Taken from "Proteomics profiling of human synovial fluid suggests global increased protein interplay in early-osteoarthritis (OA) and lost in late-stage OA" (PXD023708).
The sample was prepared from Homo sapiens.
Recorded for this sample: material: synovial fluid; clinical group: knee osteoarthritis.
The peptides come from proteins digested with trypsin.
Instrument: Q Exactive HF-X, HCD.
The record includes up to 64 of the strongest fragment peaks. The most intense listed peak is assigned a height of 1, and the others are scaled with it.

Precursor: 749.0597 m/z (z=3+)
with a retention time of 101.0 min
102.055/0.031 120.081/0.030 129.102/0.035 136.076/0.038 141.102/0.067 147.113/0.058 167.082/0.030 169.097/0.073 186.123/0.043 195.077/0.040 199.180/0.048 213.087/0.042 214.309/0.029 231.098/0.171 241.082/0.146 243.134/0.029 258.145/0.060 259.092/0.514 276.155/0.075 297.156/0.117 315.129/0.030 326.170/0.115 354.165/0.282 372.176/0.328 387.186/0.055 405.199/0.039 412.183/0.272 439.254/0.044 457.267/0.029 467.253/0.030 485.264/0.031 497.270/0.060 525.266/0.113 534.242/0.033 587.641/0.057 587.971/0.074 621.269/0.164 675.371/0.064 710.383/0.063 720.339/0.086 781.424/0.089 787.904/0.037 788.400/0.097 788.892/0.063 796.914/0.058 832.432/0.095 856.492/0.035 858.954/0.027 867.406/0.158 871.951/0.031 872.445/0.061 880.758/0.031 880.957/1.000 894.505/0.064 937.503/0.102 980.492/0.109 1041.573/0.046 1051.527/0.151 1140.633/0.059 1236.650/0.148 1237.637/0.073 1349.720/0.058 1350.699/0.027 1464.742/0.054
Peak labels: 102.055 = a1 | 120.081 = immonium F | 129.102 = y1-H2O | 141.102 = int PA-CO | 147.113 = y1 | 169.097 = int PA | 231.098 = a2 | 241.082 = b2-H2O | 243.134 = int EL | 258.145 = y2-H2O | 259.092 = b2 | 276.155 = y2 | 297.156 = int PAQ | 315.129 = int AQD | 354.165 = b3-H2O | 372.176 = b3 | 387.186 = y3-H2O | 405.199 = y3 | 412.183 = int PAQD | 457.267 = a4 | 467.253 = b4-H2O | 485.264 = b4 | 525.266 = int PAQDI | 534.242 = y4 | 621.269 = y5 | 675.371 = y11^2 | 710.383 = int PAQDIK(+57.02) | 720.339 = y6 | 781.424 = b7 | 787.904 = y13-H2O^2 | 788.400 = y13-NH3^2 | 796.914 = y13^2 | 832.432 = y14^2 | 867.406 = y7 | 871.951 = y15-H2O^2 | 872.445 = y15-NH3^2 | 880.957 = y15^2 | 937.503 = y16^2 | 980.492 = y8 | 1051.527 = y9 | 1236.650 = y10 | 1349.720 = y11 | 1464.742 = y12
Peptide call: EELLPAQDIK(+57.02)ALFVSEEEK (prob. 90%)
Modified residues: carbamidomethylation on K10; Mass error: +2.1 ppm; Explained intensity: 83%; Cleavages seen: 17 of 18; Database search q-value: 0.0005; Taxon: Homo sapiens; Observed mass: 2244.157 Da; Residues whose order the peaks leave open: none